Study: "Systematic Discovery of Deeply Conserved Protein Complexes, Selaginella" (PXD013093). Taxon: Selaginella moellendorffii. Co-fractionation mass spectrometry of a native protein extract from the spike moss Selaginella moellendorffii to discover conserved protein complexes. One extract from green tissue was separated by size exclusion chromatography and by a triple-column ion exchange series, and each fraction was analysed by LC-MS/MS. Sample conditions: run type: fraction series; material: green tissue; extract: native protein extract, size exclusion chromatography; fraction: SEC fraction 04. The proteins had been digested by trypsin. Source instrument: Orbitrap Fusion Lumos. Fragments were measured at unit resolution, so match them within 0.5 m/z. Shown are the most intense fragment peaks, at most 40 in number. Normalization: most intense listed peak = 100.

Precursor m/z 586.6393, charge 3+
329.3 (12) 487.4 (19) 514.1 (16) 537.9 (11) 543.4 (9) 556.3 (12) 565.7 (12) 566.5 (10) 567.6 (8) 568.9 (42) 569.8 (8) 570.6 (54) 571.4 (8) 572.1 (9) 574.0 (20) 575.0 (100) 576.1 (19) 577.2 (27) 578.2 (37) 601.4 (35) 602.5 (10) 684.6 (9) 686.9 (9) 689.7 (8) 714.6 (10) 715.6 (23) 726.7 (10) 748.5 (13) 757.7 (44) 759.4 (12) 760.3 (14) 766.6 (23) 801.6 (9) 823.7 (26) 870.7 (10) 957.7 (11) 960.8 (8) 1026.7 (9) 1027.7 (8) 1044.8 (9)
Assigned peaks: 329.3 (y3 +GPR), 487.4 (y5 +GT), 601.4 (y6 +N), 714.6 (y7 +I), 801.6 (y8 +S), 537.9 (y11 2+ +DAS), 766.6 (y16 2+), 684.6 (b7), 870.7 (b9 +DA), 957.7 (b10 +S), 1044.8 (b11 +S), 715.6 (b15 2+), 757.7 (y16-H2O 2+), 570.6 (b12-H2O 2+), 543.4 (a6), 602.5 (y6 isotope)
Shortlist:
1. LLAESGLDASSINGTGPR [confident]
Modifications: none | Molecular formula: C73H124N22O28 | Calculated mass: 1756.8955 Da | Precursor error: +0.3 ppm | Backbone bonds with an ion: 8 of 17 | Order not shown by the fragments: A3-L7, D8-A9, G14-T15, G16-R18